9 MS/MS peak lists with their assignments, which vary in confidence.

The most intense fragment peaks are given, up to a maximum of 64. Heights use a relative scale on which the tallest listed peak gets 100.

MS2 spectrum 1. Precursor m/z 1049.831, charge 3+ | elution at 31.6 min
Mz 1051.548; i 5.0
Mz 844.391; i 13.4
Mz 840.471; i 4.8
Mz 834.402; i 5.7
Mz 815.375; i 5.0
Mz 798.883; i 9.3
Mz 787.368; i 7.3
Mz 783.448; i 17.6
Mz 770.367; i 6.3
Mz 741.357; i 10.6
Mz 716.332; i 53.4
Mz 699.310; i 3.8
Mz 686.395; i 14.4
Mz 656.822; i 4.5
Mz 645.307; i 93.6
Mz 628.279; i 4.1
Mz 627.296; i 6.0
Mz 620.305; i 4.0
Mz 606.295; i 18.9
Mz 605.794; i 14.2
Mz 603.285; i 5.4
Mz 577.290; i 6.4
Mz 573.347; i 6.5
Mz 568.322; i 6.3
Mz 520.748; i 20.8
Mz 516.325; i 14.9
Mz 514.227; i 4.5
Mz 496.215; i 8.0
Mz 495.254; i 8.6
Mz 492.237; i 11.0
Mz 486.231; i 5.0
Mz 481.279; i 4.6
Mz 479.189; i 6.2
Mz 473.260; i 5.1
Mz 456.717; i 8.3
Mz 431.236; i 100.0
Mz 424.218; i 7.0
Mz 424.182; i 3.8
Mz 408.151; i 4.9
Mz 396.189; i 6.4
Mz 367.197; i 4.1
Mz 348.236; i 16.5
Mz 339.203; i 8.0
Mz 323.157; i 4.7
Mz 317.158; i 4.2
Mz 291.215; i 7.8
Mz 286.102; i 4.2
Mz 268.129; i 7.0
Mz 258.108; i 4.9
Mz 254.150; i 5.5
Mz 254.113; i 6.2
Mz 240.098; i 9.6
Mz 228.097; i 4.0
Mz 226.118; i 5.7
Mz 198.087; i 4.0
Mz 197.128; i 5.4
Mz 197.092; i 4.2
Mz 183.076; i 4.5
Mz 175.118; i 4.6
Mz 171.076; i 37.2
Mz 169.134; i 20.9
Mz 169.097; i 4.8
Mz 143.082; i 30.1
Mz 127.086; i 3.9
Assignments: y1 at 175.118, y4 at 431.236, y6 at 603.285, y7 at 716.332, y8 at 787.368, y9 at 844.391, y13++ at 605.794, y16++ at 741.357, b2 at 317.158, b3 at 473.260, b5 at 645.307, b5++ at 323.157, b7 at 815.375, b8++ at 456.717, b9++ at 492.237, b10++ at 520.748, b11++ at 577.290, y7-NH3 at 699.310, b5-H2O at 627.296, b5-NH3 at 628.279, int(P[+15.9949]G-CO) at 143.082, int(PA) at 169.097, int(PV-CO) at 169.134, int(P[+15.9949]G) at 171.076, int(PV) at 197.128, int(GPA) at 226.118, int(P[+15.9949]GS-H2O) at 240.098, int(GPV) at 254.150, int(P[+15.9949]GS) at 258.108, int(P[+15.9949]GP) at 268.129, int(GDP[+15.9949]) at 286.102, int(PAGL) at 339.203, int(P[+15.9949]GPV) at 367.197, int(P[+15.9949]GPAG) at 396.189, int(P[+15.9949]GPVG) at 424.218, int(P[+15.9949]GPVGA) at 495.254, int(P[+15.9949]GSQGA) at 514.227, y13++ M+1 at 606.295
Rank 1: [+144.1021]-GDRGDP[+15.9949]GPAGLP[+15.9949]GSQGAP[+15.9949]GTP[+15.9949]GPVGAP[+15.9949]GDAGQR (0.70); another sequence or form (0.30)

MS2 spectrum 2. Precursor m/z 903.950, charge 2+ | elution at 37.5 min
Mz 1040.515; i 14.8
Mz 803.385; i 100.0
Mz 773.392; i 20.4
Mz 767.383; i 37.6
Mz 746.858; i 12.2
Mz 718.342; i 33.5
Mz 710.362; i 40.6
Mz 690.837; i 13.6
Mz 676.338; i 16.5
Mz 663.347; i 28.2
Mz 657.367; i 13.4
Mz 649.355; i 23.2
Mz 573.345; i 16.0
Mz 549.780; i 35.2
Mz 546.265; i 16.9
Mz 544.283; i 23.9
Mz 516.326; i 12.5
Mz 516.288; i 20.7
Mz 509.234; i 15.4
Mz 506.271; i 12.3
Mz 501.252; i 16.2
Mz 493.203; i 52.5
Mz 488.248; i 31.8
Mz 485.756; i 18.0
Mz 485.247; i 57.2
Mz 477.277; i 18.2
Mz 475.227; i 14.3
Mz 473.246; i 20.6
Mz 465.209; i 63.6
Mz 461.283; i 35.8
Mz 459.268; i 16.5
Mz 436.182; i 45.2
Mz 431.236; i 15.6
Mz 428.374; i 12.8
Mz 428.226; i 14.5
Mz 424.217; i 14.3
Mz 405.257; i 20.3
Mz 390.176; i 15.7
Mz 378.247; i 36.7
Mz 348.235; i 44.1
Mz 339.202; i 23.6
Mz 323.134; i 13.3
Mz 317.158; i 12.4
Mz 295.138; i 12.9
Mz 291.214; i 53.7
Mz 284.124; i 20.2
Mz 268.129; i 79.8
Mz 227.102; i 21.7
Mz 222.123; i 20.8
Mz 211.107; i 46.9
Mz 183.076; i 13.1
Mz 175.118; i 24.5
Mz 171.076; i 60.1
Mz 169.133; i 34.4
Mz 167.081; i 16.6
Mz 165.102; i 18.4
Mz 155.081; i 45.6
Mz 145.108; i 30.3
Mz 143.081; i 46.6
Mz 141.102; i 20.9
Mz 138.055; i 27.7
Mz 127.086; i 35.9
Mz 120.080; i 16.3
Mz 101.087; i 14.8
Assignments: y1 at 175.118, y4 at 506.271, y6 at 676.338, y7 at 773.392, y10 at 1040.515, y15++ at 746.858, y16++ at 803.385, b3 at 428.226, b4 at 485.247, b6 at 710.362, b7 at 767.383, y5-NH3 at 546.265, int(P[+15.9949]GP) at 268.129, int(P[+15.9949]P[+15.9949]G) at 284.124, int(P[+15.9949]P[+15.9949]GPQ) at 509.234, Imm-F at 120.080, tag ion at 145.108
Rank 1: [+144.1021]-GP[+15.9949]P[+15.9949]GPQGPP[+15.9949]GPP[+15.9949]GPSFR (0.70); another sequence or form (0.30)

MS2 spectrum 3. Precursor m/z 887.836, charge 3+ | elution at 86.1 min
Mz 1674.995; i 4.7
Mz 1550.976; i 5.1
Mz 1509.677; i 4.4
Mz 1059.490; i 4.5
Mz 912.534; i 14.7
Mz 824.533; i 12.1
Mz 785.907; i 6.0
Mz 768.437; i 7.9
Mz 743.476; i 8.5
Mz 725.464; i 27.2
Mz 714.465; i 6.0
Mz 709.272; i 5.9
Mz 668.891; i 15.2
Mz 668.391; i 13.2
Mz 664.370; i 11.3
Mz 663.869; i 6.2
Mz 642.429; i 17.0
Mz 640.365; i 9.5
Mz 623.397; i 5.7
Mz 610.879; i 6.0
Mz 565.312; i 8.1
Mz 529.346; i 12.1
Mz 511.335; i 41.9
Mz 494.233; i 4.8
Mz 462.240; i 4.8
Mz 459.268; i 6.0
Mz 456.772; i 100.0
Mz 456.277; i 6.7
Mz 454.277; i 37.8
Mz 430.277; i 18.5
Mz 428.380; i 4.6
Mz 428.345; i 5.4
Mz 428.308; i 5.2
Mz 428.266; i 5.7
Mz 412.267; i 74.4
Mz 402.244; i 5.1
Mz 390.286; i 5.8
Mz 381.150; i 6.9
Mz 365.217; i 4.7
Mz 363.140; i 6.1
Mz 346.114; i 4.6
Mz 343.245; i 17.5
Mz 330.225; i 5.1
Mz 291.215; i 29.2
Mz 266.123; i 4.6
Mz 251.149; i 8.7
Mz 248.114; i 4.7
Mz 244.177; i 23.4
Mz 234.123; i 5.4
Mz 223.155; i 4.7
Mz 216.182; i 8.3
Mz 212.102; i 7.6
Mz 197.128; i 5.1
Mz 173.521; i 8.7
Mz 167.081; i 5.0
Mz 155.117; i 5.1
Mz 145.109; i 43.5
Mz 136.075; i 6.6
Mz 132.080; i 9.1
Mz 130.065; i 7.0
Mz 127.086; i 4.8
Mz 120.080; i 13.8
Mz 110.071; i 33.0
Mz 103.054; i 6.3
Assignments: y1 at 291.215, y2 at 454.277, y4++ at 428.266, y5 at 912.534, y5++ at 456.772, y8++ at 663.869, b1 at 244.177, b2 at 343.245, b3 at 430.277, b4 at 529.346, b5 at 642.429, b6 at 743.476, b10++ at 610.879, b11++ at 668.391, y3-H2O at 565.312, b3-H2O at 412.267, b4-H2O at 511.335, b6-H2O at 725.464, b7-H2O at 824.533, a1 at 216.182, int(LH-CO) at 223.155, int(LH) at 251.149, int(HQ) at 266.123, int(GK[+144.1021]) at 330.225, int(HQD) at 381.150, int(K[+144.1021]E) at 402.244, int(GK[+144.1021]E) at 459.268, int(LHQD) at 494.233, Imm-H at 110.071, Imm-Y at 136.075, tag ion at 145.109, b11++ M+1 at 668.891
Rank 1: [+144.1021]-VVSVLTVLHQDWLN[+0.9840]GK[+144.1021]EYK[+144.1021] (0.90)
Share of listed intensity explained: 76%; Backbone bonds with an ion: 12 of 18

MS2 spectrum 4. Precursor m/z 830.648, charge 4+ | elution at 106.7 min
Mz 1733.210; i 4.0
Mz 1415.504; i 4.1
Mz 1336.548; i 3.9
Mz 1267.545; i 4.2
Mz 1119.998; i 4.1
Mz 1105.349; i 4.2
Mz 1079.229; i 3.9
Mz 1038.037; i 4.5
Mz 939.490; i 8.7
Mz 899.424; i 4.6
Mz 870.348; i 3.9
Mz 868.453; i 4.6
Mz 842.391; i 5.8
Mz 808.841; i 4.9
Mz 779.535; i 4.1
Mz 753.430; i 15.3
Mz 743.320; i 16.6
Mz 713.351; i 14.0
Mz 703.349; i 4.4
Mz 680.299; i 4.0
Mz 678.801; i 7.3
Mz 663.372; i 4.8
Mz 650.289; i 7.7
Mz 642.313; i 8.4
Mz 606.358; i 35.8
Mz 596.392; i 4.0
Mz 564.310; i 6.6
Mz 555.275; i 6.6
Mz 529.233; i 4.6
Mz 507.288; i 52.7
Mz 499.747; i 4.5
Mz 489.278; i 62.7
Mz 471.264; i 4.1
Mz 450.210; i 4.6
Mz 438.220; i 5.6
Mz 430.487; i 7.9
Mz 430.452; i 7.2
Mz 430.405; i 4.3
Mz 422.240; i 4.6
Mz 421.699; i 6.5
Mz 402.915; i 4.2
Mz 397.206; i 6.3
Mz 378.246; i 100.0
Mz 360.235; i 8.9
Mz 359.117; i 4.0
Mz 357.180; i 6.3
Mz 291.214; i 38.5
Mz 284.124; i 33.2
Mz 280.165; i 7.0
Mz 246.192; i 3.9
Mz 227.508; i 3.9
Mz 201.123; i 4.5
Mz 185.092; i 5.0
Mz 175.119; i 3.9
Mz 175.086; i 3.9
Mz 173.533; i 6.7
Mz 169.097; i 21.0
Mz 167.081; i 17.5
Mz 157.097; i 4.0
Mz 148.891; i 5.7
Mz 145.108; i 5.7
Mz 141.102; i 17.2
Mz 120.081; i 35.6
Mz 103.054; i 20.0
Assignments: y1 at 291.214, y2 at 378.246, y3 at 507.288, y4 at 606.358, y5 at 753.430, y6 at 868.453, y7 at 939.490, b3 at 529.233, b4 at 642.313, b5 at 713.351, b5++ at 357.180, b6++ at 450.210, b7++ at 499.747, b10++ at 678.801, b11++ at 743.320, b12++ at 808.841, y2-H2O at 360.235, y3-H2O at 489.278, int(PA-CO) at 141.102, int(PS-CO) at 157.097, int(PS-H2O) at 167.081, int(PA) at 169.097, int(PS) at 185.092, int(SL) at 201.123, int(PAD) at 284.124, int(END) at 359.117, int(PADL) at 397.206, int(PSLAAD) at 555.275, Imm-F at 120.081, tag ion at 145.108
Rank 1: [+144.1021]-SHC[+57.0215]IAE[+57.0215]VENDEMPADLPSLAADFVESK[+144.1021] (0.45); [+144.1021]-SHC[+57.0215]IAEVE[+57.0215]NDEMPADLPSLAADFVESK[+144.1021] (0.15); [+144.1021]-SHC[+57.0215]IAEVENDE[+57.0215]MPADLPSLAADFVESK[+144.1021] (0.10); another sequence or form (0.30)
The fragments leave the site open.

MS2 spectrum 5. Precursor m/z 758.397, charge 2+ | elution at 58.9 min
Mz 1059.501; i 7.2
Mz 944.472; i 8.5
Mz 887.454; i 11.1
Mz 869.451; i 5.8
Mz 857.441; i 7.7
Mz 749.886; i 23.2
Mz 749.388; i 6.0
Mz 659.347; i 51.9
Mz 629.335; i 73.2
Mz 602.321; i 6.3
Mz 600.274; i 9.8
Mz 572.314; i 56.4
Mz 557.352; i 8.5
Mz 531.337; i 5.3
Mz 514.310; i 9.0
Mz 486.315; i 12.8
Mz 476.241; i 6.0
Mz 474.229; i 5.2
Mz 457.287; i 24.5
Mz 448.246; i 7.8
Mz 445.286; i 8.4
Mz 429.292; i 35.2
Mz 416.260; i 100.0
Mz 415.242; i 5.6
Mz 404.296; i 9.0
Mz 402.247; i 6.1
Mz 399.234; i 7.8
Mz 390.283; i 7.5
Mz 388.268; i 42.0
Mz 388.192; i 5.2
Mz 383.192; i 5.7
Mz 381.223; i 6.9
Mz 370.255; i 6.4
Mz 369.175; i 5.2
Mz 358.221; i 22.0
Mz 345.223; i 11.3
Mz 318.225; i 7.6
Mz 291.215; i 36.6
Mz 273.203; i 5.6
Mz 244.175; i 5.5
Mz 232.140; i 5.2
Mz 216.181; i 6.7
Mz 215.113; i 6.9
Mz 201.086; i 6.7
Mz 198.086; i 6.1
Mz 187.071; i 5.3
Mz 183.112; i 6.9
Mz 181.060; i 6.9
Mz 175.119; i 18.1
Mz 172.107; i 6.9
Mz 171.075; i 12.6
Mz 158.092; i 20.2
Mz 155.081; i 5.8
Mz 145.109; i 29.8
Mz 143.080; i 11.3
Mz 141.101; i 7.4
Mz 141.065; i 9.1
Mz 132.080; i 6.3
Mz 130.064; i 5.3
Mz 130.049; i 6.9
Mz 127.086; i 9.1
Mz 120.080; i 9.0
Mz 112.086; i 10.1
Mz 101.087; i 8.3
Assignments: y1 at 175.119, y2 at 232.140, y3 at 345.223, y4 at 416.260, y6 at 602.321, y7 at 659.347, y9 at 887.454, y10 at 1059.501, b1 at 244.175, b2 at 358.221, b3 at 457.287, b4 at 629.335, b6 at 857.441, y1-NH3 at 158.092, y2-NH3 at 215.113, y4-NH3 at 399.234, y9-H2O at 869.451, a1 at 216.181, a3 at 429.292, p-H2O++ at 749.388, p-NH3++ at 749.886, int(GE) at 187.071, int(EA) at 201.086, Imm-R-NH3 at 112.086, tag ion at 145.109
Rank 1: [+144.1021]-VNVD[+57.0215]EVGGEALGR (0.40); [+144.1021]-VNVDE[+57.0215]VGGEALGR (0.35); another sequence or form (0.25)
The fragments leave the site open.

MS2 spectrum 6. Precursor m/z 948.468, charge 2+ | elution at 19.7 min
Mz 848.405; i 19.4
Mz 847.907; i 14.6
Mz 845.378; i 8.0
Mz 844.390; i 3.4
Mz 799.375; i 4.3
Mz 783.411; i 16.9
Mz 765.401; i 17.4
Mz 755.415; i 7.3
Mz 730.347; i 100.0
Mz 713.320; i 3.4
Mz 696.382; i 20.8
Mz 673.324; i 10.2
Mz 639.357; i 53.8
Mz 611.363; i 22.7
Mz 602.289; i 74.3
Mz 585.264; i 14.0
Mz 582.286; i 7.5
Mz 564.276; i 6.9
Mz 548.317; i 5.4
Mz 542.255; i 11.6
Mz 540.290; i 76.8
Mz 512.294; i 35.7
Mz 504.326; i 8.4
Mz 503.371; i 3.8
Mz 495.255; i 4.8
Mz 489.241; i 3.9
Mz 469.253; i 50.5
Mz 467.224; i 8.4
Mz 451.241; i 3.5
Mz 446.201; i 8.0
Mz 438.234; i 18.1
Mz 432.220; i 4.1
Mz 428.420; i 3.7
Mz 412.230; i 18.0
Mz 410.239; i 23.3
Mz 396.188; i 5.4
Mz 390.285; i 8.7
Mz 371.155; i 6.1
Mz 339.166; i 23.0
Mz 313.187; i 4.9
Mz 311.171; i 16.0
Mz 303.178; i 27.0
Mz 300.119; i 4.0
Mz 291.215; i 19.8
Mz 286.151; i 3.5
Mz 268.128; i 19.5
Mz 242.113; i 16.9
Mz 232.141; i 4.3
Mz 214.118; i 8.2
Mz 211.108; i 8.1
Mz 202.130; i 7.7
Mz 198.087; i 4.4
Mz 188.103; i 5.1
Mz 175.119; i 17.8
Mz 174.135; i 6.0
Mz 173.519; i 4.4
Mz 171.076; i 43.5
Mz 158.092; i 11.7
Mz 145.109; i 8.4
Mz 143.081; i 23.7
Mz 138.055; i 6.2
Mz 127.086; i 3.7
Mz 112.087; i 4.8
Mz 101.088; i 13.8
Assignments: y1 at 175.119, y2 at 232.141, y3 at 303.178, y4 at 432.220, y5 at 489.241, y6 at 602.289, y7 at 673.324, y8 at 730.347, y9 at 844.390, y18++ at 799.375, y19++ at 847.907, b1 at 202.130, b3 at 412.230, b4 at 469.253, b5 at 540.290, b6 at 639.357, b7 at 696.382, b8 at 783.411, y1-NH3 at 158.092, y3-NH3 at 286.151, y6-NH3 at 585.264, y8-NH3 at 713.320, b4-H2O at 451.241, b8-H2O at 765.401, a1 at 174.135, a5 at 512.294, a6 at 611.363, a8 at 755.415, int(P[+15.9949]G-CO) at 143.081, int(P[+15.9949]G) at 171.076, int(PP[+15.9949]) at 211.108, int(VN) at 214.118, int(P[+15.9949]GA) at 242.113, int(PP[+15.9949]G) at 268.128, int(P[+15.9949]GE) at 300.119, int(PP[+15.9949]GA) at 339.166, int(AP[+15.9949]GE) at 371.155, int(PP[+15.9949]GAV) at 438.234, int(PP[+15.9949]GAVG) at 495.255, Imm-R-NH3 at 112.087, tag ion at 145.109, y19++ M+1 at 848.405
Rank 1: [+144.1021]-GPP[+15.9949]GAVGSP[+15.9949]GVNGAP[+15.9949]GEAGR (0.75); another sequence or form (0.25)

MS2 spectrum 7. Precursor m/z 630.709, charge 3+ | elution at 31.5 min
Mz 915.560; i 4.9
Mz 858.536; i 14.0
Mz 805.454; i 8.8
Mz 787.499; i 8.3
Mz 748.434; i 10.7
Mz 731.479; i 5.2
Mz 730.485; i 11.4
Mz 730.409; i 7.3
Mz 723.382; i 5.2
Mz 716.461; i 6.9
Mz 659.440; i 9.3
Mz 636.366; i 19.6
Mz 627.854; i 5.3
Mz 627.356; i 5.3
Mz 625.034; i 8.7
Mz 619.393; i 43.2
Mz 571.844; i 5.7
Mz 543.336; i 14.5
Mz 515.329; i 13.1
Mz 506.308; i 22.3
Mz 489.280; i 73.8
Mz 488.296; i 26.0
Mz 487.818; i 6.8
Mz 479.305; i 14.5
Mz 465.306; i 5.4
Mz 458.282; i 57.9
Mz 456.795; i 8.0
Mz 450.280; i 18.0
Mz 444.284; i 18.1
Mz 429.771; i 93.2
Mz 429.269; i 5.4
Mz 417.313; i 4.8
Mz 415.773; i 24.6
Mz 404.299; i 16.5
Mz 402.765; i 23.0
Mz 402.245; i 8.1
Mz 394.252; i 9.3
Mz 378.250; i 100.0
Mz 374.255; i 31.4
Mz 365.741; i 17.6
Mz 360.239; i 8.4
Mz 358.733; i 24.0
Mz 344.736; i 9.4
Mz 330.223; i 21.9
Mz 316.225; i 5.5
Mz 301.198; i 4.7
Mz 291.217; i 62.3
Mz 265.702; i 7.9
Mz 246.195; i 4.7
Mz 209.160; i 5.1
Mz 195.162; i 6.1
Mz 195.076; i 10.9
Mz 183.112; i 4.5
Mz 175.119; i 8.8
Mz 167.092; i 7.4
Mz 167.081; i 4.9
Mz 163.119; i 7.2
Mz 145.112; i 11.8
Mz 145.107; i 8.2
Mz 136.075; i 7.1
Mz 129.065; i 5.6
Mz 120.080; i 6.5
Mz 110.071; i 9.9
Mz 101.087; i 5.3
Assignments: y1 at 291.217, y2 at 378.250, y3 at 506.308, y4 at 619.393, y5 at 805.454, b1 at 417.313, b1++ at 209.160, b2++ at 265.702, b3 at 659.440, b3++ at 330.223, b4++ at 365.741, b5 at 858.536, b5++ at 429.771, b6++ at 479.305, b7++ at 543.336, b8++ at 636.366, y2-H2O at 360.239, y3-H2O at 488.296, y3-NH3 at 489.280, y4-H2O++ at 301.198, b8-H2O++ at 627.356, b8-NH3++ at 627.854, b10-NH3++ at 748.434, p-NH3+++ at 625.034
Rank 1: [+144.1021]-K[+144.1021]LEAQVQE[+57.0215]LQSK[+144.1021] (0.40); another sequence or form (0.60)

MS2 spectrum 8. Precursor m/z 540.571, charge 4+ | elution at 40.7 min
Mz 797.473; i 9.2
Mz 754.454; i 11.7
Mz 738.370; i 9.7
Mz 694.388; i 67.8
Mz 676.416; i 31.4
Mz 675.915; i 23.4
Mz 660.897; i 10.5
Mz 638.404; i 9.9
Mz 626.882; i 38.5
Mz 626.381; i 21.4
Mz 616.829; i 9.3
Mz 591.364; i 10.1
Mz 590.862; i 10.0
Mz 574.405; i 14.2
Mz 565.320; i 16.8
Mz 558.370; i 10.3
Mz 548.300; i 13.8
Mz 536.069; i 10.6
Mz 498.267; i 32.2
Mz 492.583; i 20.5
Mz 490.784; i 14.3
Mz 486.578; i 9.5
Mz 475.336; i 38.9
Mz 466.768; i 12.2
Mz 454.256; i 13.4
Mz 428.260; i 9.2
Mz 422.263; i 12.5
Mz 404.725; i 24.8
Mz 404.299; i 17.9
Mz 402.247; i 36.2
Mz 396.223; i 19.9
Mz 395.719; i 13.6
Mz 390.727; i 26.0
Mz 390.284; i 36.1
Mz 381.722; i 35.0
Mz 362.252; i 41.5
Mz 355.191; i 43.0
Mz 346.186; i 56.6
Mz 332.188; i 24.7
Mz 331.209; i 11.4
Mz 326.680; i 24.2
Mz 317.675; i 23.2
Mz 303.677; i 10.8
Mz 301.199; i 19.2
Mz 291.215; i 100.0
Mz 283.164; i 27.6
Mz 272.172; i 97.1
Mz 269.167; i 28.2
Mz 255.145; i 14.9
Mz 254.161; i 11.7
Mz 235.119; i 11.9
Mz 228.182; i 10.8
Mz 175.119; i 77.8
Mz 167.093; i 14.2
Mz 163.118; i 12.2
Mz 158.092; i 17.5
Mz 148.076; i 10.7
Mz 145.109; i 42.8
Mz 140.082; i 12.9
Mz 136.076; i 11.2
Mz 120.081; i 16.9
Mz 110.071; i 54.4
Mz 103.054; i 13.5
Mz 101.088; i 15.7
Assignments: y1 at 175.119, y2 at 272.172, y4 at 498.267, y6 at 694.388, y9++ at 590.862, y10++ at 626.381, y11++ at 675.915, y14++ at 797.473, b2 at 331.209, b3 at 428.260, b4 at 565.320, b4++ at 283.164, b5++ at 326.680, b6++ at 355.191, b7++ at 404.725, b8++ at 454.256, y1-NH3 at 158.092, y2-H2O at 254.161, y2-NH3 at 255.145, b5-H2O++ at 317.675, b6-H2O++ at 346.186, b7-H2O++ at 395.719, int(PH) at 235.119, int(ALTK[+144.1021]) at 558.370, Imm-H at 110.071, tag ion at 145.109, b7-H2O++ M+1 at 396.223, y9++ M+1 at 591.364, y10++ M+1 at 626.882, y11++ M+1 at 676.416
Rank 1: [+144.1021]-VSPHSGVVALTK[+144.1021]PVPEPR with an M+1 precursor (0.99)
Share of listed intensity explained: 56%; Backbone bonds with an ion: 12 of 17; Protein's organism: Homo sapiens

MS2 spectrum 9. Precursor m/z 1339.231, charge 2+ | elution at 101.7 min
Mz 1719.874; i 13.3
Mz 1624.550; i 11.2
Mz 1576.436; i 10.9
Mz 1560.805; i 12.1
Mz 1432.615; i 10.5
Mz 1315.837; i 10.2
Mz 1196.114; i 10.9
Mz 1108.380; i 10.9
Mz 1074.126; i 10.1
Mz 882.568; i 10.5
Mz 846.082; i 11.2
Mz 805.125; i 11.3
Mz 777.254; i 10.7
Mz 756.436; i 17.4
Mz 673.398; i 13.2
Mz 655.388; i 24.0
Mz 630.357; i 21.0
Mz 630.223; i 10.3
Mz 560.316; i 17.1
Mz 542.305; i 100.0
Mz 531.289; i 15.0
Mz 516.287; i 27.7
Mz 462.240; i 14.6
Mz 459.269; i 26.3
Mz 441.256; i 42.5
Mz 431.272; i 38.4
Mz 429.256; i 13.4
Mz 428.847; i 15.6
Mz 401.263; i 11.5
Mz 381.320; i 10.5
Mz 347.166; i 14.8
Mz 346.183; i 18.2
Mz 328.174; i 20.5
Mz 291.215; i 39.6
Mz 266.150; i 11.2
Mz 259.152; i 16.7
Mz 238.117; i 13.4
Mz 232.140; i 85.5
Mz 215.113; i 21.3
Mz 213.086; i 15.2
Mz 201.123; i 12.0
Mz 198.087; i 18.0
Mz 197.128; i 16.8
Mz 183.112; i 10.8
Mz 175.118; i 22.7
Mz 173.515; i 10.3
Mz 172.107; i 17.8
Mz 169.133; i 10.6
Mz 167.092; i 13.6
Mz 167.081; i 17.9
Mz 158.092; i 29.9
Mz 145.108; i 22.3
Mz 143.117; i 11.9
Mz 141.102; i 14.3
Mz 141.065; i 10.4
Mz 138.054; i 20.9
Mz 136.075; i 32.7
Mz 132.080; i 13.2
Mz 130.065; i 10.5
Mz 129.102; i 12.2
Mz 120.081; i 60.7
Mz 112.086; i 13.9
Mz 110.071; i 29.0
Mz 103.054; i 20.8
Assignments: y1 at 175.118, y2 at 232.140, y3 at 347.166, y5 at 531.289, y6 at 630.357, b1 at 259.152, b2 at 346.183, b3 at 459.269, b4 at 560.316, b5 at 673.398, y1-NH3 at 158.092, y2-NH3 at 215.113, b2-H2O at 328.174, b3-H2O at 441.256, b4-H2O at 542.305, b5-H2O at 655.388, b6-H2O at 756.436, a3 at 431.272, int(SI-H2O) at 183.112, int(SI) at 201.123, Imm-R-NH3 at 112.086, Imm-Y at 136.075, tag ion at 145.108
Rank 1: [+144.1021]-NSITLTNLTPGTEYVVSIVALN[+0.9840]GR (0.90)
Share of listed intensity explained: 50%; Backbone bonds with an ion: 10 of 23; Protein's organism: Homo sapiens

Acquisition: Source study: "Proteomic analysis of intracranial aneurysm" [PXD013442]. This one is from Homo sapiens. The sample: material: brain vessel tissue; groups in itraq mix: control and three intracranial aneurysm subgroups (pooled). Proteins were proteolysed with trypsin. The instrument was LTQ Orbitrap, and the fragmentation method was HCD.